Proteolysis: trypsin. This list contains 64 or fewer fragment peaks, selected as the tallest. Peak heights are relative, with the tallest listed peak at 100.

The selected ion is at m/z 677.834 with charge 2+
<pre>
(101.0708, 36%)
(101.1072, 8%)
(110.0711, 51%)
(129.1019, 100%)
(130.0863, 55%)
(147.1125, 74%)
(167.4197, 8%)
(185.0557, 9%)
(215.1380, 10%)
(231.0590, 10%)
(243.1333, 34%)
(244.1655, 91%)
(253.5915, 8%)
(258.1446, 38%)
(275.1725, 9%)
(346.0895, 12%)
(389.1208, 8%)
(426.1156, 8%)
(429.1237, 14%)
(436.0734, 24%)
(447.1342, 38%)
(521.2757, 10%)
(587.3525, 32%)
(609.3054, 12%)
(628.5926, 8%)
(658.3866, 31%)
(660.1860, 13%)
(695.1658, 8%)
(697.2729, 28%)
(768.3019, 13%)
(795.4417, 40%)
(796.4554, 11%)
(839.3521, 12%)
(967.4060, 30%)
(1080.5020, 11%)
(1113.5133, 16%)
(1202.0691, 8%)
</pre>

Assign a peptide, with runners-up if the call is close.
1. DDDTLHAAQLQK (high)

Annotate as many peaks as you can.
y1-H2O at 129.10, y1 at 147.11, y1-NH3 at 130.09, H immonium at 110.07, y7 at 795.44, b4 at 447.13, y2-NH3 at 258.14, Q immonium at 101.07, y5 at 587.35, y6 at 658.39, b9 at 967.41, b6 at 697.27, b4-H2O at 429.12, b7 at 768.30, b8 at 839.35, b3 at 346.09, b10 at 1080.50, TL internal at 215.14, b2 at 231.06, y2 at 275.17, K immonium at 101.11

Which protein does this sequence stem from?
Class I SAM-dependent methyltransferase (F7209_04370, A0ABD6HIG3, Helicobacter pylori), residues 138 to 149 (shared; other genes: 24).

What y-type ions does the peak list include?
y1, y2, y5, y6 and y7.

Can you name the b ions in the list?
b2, b3, b4, b6, b7, b8, b9 and b10.

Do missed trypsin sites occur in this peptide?
No site was missed.